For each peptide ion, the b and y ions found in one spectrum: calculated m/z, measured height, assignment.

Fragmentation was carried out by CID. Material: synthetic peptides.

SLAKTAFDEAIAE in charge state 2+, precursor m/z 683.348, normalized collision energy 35
1218.636: 10 <b12>
1165.573: 3 <y11>
1147.599: 100 <b11>
1094.536: 3 <y10>
1034.515: 58 <b10>
966.441: 6 <y9>
963.478: 17 <b9>
865.394: 5 <y8>
834.436: 11 <b8>
794.357: 12 <y7>
719.409: 20 <b7>
647.288: 29 <y6>
639.832: 8 <y12 2+>
609.822: 69 <b12 2+>
583.290: 12 <y11 2+>
574.303: 60 <b11 2+>
572.340: 19 <b6>
547.772: 2 <y10 2+>
532.261: 8 <y5>
517.761: 32 <b10 2+>
501.303: 7 <b5>
482.243: 6 <b9 2+>
417.721: 2 <b8 2+>
403.219: 6 <y4>
400.255: 6 <b4>
332.182: 7 <y3>
272.160: 2 <b3>
219.098: 21 <y2>
201.123: 2 <b2>

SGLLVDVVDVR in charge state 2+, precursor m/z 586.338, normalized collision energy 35
997.556: 8 <b10>
914.531: 25 <y8>
898.488: 14 <b9>
801.446: 78 <y7>
783.461: 20 <b8>
702.378: 100 <y6>
684.393: 21 <b7>
542.822: 3 <y10 2+>
514.311: 7 <y9 2+>
488.283: 25 <y4>
470.297: 53 <b5>
457.769: 6 <y8 2+>
389.214: 24 <y3>
371.229: 29 <b4>
274.187: 29 <y2>
258.145: 23 <b3>
175.119: 3 <y1>

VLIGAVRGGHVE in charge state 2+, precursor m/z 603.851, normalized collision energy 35
994.543: 30 <y10>
960.574: 23 <b10>
881.459: 49 <y9>
824.437: 13 <y8>
823.515: 8 <b9>
766.493: 2 <b8>
753.400: 17 <y7>
709.472: 10 <b7>
654.332: 12 <y6>
554.317: 13 <y11 2+>
553.371: 3 <b6>
530.325: 68 <b11 2+>
498.231: 99 <y5>
480.791: 100 <b10 2+>
454.302: 5 <b5>
441.209: 11 <y4>
412.722: 2 <y8 2+>
384.188: 4 <y3>
383.265: 2 <b4>
355.240: 3 <b7 2+>
327.670: 2 <y6 2+>
326.244: 2 <b3>
247.129: 6 <y2>
213.160: 9 <b2>

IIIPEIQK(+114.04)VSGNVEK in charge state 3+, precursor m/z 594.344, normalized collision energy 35
834.470: 5 <y14 2+>
777.928: 100 <y13 2+>
732.389: 1 <y7>
721.386: 56 <y12 2+>
633.320: 3 <y6>
608.338: 1 <y10 2+>
574.856: 2 <b9 2+>
546.288: 2 <y5>
487.767: 1 <y8 2+>
340.259: 5 <b3>
227.175: 12 <b2>

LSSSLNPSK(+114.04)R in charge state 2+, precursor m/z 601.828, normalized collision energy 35
1028.537: 6 <b9>
1002.533: 9 <y8>
915.501: 13 <y7>
828.469: 16 <y6>
786.399: 1 <b8>
715.385: 100 <y5>
699.367: 3 <b7>
545.286: 27 <y9 2+>
514.772: 2 <b9 2+>
504.289: 10 <y3>
501.770: 45 <y8 2+>
488.271: 16 <b5>
458.254: 7 <y7 2+>
417.257: 8 <y2>
414.738: 4 <y6 2+>
375.187: 7 <b4>
358.196: 6 <y5 2+>
288.155: 2 <b3>
201.123: 4 <b2>
175.119: 5 <y1>

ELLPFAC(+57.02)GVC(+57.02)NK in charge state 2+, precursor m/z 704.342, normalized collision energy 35
1165.549: 4 <y10>
1147.527: 2 <b10>
1052.465: 94 <y9>
987.497: 5 <b9>
955.412: 3 <y8>
831.407: 3 <b7>
808.344: 10 <y7>
737.307: 13 <y6>
671.376: 5 <b6>
600.339: 2 <b5>
583.278: 25 <y10 2+>
577.276: 8 <y5>
526.736: 100 <y9 2+>
520.255: 1 <y4>
421.186: 10 <y3>
356.218: 9 <b3>
243.134: 9 <b2>

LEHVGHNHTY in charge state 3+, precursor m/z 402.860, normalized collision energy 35
728.311: 2 <y6>
547.244: 26 <y9 2+>
534.231: 4 <y4>
513.249: 25 <b9 2+>
482.723: 100 <y8 2+>
479.261: 2 <b4>
462.725: 14 <b8 2+>
420.188: 1 <y3>
414.193: 5 <y7 2+>
394.196: 2 <b7 2+>
380.193: 5 <b3>
364.659: 4 <y6 2+>
337.174: 7 <b6 2+>
336.148: 2 <y5 2+>
283.129: 13 <y2>
243.134: 17 <b2>
182.081: 10 <y1>